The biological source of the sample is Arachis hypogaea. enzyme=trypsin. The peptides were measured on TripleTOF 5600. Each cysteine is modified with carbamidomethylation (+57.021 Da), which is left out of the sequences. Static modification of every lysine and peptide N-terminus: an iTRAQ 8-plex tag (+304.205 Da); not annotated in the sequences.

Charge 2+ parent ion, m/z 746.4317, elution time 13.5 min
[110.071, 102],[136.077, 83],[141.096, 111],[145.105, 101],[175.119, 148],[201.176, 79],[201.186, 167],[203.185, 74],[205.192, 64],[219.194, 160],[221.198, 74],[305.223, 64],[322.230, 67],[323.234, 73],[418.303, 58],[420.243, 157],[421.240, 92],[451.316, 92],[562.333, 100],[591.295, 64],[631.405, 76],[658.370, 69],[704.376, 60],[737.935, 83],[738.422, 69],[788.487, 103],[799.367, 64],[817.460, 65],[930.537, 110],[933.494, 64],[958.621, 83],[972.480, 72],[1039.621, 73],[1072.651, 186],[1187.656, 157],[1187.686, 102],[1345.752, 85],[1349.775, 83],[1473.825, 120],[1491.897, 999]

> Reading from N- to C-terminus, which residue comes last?
Arginine [R].

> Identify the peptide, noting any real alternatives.
1) DNGLLLHIHR | secure

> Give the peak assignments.
1072.65 → y9
420.24 → b1
175.12 → y1
788.49 → y6
110.07 → imm(H)
737.94 → precursor-NH3^2
658.37 → y5-NH3
817.46 → b5
591.30 → b3
704.38 → b4

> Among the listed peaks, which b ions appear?
b1, b3, b4 and b5.

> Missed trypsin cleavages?
No missed sites.

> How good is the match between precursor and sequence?
Error -9.1 ppm vs. calculated m/z 746.4385.